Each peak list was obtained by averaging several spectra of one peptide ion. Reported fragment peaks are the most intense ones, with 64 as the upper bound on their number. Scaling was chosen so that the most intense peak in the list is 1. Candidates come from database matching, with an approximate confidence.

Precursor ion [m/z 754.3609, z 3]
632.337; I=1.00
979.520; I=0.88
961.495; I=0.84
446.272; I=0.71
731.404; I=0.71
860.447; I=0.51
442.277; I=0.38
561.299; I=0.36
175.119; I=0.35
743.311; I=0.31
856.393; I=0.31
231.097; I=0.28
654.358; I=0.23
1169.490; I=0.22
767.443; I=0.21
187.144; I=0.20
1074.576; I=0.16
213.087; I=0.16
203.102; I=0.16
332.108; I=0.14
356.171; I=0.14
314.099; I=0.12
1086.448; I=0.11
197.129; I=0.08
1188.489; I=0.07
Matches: {"FAHSN(+0.98)GQLN(+0.98)DTLTEVADGTLR": 0.99}
Modifications: deamidation on N5 and deamidation on N9
Elemental formula: C95H149N27O37
Calculated mass: 2260.0608 Da
Protein match: NADPH:quinone oxidoreductase MdaB (mdaB, P0AEY5)
Position in protein: 13-33
Taxon: Escherichia coli
What each peak is:
| m/z | ion |
|---|---|
| 175.119 | y1 |
| 446.272 | y4 |
| 561.299 | y5 |
| 632.337 | y6 |
| 731.404 | y7 |
| 860.447 | y8 |
| 961.495 | y9 |
| 1074.576 | y10 |
| 356.171 | b3 |
| 743.311 | b7 |
| 856.393 | b8 |
| 1086.448 | b10 |
| 1169.490 | b11-H2O |
| 203.102 | internal-TE-CO |
| 213.087 | internal-TE-H2O |
| 231.097 | internal-TE |
| 314.099 | internal-N(+0.98)DT-H2O |
| 332.108 | internal-N(+0.98)DT |

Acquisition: The sample material stems from Escherichia coli. Note that fragmentation was by HCD.